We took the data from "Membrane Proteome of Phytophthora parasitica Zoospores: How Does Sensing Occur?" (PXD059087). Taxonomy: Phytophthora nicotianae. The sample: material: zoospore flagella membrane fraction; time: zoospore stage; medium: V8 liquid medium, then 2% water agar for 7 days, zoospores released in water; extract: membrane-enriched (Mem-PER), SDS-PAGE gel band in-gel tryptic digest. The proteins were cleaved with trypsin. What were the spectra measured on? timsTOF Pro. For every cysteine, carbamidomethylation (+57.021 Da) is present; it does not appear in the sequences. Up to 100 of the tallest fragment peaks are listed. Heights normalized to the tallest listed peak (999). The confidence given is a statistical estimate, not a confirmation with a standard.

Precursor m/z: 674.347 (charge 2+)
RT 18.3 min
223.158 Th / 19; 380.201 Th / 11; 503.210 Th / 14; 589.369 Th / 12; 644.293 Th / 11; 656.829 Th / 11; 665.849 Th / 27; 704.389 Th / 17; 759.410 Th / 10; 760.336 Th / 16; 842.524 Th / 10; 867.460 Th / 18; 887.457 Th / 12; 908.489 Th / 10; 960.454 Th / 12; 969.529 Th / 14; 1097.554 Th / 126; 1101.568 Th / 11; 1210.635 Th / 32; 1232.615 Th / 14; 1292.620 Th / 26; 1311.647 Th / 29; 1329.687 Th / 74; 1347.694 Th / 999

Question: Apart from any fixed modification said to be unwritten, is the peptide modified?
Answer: The answer is no.

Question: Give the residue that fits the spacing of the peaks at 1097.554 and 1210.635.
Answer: A difference of 113.081 is observed; it matches leucine or isoleucine (L/I), residue mass 113.084.

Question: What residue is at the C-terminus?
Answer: Arginine, written R.

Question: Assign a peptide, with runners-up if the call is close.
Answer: HLETYDVTTIR (firm)

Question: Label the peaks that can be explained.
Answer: 223.158 a(2) | 589.369 y(5) | 704.389 y(6) | 867.460 y(7) | 1097.554 y(9) | 1210.635 y(10) | 1347.694 precursor